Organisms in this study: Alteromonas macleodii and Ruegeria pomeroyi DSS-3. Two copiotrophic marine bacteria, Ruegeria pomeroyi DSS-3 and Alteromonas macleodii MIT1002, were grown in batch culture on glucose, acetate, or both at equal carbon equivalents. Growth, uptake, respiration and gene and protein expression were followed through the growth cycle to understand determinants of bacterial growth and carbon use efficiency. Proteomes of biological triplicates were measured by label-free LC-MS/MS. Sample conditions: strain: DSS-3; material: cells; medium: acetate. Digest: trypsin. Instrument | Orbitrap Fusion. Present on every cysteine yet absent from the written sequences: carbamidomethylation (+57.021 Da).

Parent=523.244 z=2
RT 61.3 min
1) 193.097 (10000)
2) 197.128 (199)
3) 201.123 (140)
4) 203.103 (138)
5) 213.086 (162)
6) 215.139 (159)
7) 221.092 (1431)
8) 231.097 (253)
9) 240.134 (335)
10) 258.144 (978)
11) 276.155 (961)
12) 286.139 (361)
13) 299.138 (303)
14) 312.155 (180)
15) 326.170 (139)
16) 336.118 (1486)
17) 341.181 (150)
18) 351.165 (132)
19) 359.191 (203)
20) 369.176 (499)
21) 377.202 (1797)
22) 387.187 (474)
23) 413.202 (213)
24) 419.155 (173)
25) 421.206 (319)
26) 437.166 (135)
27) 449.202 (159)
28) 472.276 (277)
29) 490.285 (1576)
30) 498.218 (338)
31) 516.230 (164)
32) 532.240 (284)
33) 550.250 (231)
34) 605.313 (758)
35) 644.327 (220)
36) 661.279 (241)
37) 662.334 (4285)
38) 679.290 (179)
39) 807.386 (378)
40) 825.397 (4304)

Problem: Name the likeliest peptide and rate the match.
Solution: GYYGDLTEK, 0.99

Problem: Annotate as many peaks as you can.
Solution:
a2	193.097
int. LT-18	197.128
int. TE-28	203.103
int. TE-18	213.086
int. LT	215.139
b2	221.092
int. TE	231.097
y2-18	258.144
y2	276.155
int. GDL	286.139
int. YGD	336.118
y3-18	359.191
y3	377.202
int. GDLT	387.187
y7^2	413.202
int. YGDL	449.202
y4-18	472.276
y4	490.285
y5	605.313
y6-18	644.327
y6	662.334
y7-18	807.386
y7	825.397